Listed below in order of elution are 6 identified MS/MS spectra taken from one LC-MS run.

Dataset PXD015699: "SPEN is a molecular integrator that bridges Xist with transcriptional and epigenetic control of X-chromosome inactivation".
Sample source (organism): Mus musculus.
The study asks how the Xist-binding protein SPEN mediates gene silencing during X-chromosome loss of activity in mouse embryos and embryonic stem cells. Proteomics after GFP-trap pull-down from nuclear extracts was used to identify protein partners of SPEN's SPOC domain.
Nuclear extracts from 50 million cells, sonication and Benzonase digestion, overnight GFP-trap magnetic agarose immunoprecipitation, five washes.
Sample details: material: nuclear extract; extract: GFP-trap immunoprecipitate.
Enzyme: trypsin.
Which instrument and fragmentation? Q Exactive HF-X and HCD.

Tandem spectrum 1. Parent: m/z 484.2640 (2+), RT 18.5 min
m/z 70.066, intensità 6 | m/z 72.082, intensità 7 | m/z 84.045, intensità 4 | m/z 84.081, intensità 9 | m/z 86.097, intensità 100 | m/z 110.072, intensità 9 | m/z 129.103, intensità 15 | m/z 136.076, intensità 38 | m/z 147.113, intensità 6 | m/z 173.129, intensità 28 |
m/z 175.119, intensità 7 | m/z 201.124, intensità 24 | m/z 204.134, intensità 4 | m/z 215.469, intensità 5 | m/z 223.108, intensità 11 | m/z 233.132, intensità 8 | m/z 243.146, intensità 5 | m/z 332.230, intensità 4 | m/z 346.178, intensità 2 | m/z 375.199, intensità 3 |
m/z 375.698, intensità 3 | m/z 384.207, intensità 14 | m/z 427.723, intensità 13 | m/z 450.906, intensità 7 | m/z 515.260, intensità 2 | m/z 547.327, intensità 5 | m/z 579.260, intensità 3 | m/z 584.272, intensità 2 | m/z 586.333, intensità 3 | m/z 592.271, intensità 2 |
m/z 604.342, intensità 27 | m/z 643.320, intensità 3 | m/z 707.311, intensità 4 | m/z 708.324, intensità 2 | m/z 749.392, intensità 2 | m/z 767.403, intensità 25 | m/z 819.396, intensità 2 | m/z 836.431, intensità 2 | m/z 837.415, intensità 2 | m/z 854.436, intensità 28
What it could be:
* ISYGTNKGK (confidence 99%)
Cleavages seen: 6 of 8 | Species: Mus musculus
Peak labels: y1 +K at 147.11; y2 +G at 204.13; y3 +K at 332.23; y6 +GTN at 604.34; y7 +Y at 767.40; y7++ at 384.21; y8 +S at 854.44; y8++ at 427.72; b2 +IS at 201.12; y1-H2O at 129.10; y6-H2O at 586.33; y7-H2O at 749.39; y7-H2O++ at 375.20; y8-H2O at 836.43; y8-NH3 at 837.42; b3-H2O at 346.18; a2 at 173.13; internal NK at 243.15; imm K-NH3 at 84.08; imm L/I at 86.10; imm Y at 136.08

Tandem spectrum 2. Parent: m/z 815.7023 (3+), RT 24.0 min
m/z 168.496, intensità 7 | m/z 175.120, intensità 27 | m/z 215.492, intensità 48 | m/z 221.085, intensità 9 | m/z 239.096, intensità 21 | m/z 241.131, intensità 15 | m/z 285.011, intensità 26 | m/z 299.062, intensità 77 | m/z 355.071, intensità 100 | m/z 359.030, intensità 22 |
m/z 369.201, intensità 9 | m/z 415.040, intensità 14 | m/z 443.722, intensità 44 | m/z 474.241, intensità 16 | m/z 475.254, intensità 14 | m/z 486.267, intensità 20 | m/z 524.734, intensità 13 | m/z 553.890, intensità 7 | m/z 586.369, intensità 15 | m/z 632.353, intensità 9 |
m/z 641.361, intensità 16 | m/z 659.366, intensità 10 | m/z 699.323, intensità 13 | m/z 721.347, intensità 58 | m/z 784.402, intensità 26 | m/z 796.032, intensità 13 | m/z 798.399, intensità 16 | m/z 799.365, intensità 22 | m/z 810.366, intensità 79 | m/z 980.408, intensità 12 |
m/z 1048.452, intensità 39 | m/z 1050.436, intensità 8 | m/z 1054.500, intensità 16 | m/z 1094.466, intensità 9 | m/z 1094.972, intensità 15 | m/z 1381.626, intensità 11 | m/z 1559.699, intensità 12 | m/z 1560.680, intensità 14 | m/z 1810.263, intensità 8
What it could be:
* TRVEERDGQYYPDDQHSHGR (confidence 90%)
Cleavages seen: 7 of 19 | Species: Mus musculus
Peak labels: y1 +R at 175.12; y3 +HG at 369.20; y6 +QHS at 721.35; y9 +PDD at 1048.45; y9++ at 524.73; y16++ at 980.41; y18++ +VE at 1094.47; b4 at 486.27; b7++ +ERD at 443.72; b11++ at 699.32; b2-NH3 at 241.13; b9-NH3 at 1054.50; y18++ isotope at 1094.97

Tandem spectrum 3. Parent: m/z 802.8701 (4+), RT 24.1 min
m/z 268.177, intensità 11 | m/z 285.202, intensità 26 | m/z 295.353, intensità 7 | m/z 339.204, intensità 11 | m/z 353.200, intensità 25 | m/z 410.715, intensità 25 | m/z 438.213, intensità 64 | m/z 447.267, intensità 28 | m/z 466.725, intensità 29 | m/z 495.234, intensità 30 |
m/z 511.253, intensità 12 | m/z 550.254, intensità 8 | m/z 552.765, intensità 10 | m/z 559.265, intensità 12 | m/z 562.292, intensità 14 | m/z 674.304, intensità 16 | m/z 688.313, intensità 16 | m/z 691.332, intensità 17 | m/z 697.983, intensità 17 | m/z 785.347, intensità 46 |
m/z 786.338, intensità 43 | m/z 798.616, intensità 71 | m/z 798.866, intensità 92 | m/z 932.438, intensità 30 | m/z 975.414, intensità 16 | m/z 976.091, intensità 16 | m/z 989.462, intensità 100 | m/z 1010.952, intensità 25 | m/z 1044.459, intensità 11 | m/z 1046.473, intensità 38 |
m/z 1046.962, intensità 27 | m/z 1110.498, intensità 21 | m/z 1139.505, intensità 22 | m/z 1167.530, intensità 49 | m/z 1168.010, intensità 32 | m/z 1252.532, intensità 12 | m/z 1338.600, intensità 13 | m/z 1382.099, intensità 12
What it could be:
* KRPWHDGSGTSEHREMEAQGGPSEDRGSK (confidence 90%)
Cleavages seen: 13 of 28 | Species: Mus musculus
Peak labels: y4 at 447.27; y5 +D at 562.29; y6 +E at 691.33; y8++ +PS at 438.21; y9 +G at 932.44; y9++ at 466.73; y10 +G at 989.46; y10++ at 495.23; y11++ +Q at 559.27; y24++ at 1252.53; y27+++ +PWH at 975.41; b2 +KR at 285.20; b5++ +PWH at 353.20; b6++ +D at 410.72; b9++ +GSG at 511.25; b12 +TSE at 1338.60; b17++ at 1010.95; b17+++ at 674.30; b18++ +A at 1046.47; b18+++ at 697.98; b19++ +Q at 1110.50; b21++ +GG at 1167.53; y11-H2O++ at 550.25; b2-NH3 at 268.18; b10-H2O++ at 552.77; p-NH3++++ at 798.62; p-NH3++++ isotope at 798.87

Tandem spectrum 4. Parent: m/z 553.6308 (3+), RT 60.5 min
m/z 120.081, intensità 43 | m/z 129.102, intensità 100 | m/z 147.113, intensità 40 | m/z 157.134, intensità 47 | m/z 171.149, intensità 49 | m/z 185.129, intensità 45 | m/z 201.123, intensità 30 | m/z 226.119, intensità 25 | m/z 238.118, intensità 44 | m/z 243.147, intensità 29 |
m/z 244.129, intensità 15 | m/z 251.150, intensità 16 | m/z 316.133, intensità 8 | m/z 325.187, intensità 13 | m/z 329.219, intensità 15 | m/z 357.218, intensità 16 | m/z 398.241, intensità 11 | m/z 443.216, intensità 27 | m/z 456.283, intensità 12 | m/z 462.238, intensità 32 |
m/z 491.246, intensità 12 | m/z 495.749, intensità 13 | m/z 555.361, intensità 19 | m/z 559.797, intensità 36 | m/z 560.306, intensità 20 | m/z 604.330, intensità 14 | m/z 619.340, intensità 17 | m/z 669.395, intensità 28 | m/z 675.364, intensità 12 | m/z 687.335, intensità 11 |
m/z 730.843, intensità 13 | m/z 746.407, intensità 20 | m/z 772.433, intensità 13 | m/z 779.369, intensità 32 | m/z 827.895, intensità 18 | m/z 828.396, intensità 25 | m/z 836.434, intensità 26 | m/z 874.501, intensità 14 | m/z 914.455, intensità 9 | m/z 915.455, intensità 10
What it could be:
* KLAIENPM(+15.99)AALSAEGK (confidence 90%)
Cleavages seen: 6 of 15 | Species: Mus musculus
Peak labels: y1 +K at 147.11; y5 at 491.25; y6 +L at 604.33; y7 +A at 675.36; y8 +A at 746.41; y10++ +PM(+15.99) at 495.75; b6 at 669.40; y1-H2O at 129.10; b12-H2O++ at 619.34

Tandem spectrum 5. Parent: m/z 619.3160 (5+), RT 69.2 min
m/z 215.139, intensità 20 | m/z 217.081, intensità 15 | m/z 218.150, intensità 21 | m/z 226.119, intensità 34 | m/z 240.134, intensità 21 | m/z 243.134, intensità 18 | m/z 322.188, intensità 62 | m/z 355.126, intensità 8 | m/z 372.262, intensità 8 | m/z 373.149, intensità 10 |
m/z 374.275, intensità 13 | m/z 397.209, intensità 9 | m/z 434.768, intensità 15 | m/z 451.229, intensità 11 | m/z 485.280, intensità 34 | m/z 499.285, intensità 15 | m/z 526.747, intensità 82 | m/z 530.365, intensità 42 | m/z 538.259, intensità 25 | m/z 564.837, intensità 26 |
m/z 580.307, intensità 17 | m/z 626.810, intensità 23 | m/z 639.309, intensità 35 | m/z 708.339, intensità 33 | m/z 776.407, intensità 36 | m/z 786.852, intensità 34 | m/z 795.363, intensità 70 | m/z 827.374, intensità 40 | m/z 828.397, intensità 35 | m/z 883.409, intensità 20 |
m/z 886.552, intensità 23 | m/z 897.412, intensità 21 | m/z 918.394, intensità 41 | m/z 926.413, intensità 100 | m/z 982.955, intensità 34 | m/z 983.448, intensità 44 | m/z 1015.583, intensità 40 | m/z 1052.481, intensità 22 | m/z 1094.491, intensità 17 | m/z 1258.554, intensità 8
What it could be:
* KRPSFDDRLEDDDFDLIEENLGVKVK (confidence 90%)
Cleavages seen: 6 of 25 | Species: Mus musculus
Peak labels: y3 +KVK at 374.28; y5 +GV at 530.37; y9 at 1015.58; y10++ +I at 564.84; b13++ at 795.36; b15++ +FD at 926.41; b16++ +L at 982.96; y8-H2O++ at 434.77; y9-H2O++ at 499.29; b7-H2O at 828.40; b13-NH3++ at 786.85

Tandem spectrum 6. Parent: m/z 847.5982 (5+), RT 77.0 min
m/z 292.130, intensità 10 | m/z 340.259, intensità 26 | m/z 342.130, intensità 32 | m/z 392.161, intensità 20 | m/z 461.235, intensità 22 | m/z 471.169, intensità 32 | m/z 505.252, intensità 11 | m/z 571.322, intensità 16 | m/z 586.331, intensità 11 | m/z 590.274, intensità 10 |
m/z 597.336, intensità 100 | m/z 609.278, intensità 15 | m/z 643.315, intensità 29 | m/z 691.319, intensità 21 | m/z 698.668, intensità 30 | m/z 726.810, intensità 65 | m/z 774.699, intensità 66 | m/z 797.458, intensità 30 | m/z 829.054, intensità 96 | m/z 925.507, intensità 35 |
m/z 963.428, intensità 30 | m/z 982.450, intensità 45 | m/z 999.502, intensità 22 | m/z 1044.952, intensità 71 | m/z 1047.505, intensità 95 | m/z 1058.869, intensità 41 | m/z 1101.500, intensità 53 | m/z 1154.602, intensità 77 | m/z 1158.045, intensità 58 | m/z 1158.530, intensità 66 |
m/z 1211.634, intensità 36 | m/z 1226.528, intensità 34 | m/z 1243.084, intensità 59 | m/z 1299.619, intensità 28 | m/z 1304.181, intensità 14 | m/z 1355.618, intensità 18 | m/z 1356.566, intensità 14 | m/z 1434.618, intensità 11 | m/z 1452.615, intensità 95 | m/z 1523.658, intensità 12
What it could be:
* EDNREVGAKPEDEQFHVLPMYIIAPEDEFGSTEGQEK (confidence 90%)
Cleavages seen: 12 of 36 | Species: Mus musculus
Peak labels: y4 at 461.24; y5 +E at 590.27; y6 +T at 691.32; y9 +FGS at 982.45; y11 +DE at 1226.53; y13 +PE at 1452.62; y13++ at 726.81; y14 +A at 1523.66; b9 at 999.50; b18++ at 1047.51; b18+++ at 698.67; b20+++ +PM at 774.70; b21++ +Y at 1243.08; b21+++ at 829.05; b22++ +I at 1299.62; y13-H2O at 1434.62; b7-NH3++ at 392.16; internal FGS at 292.13; internal PED at 342.13; internal LPMY at 505.25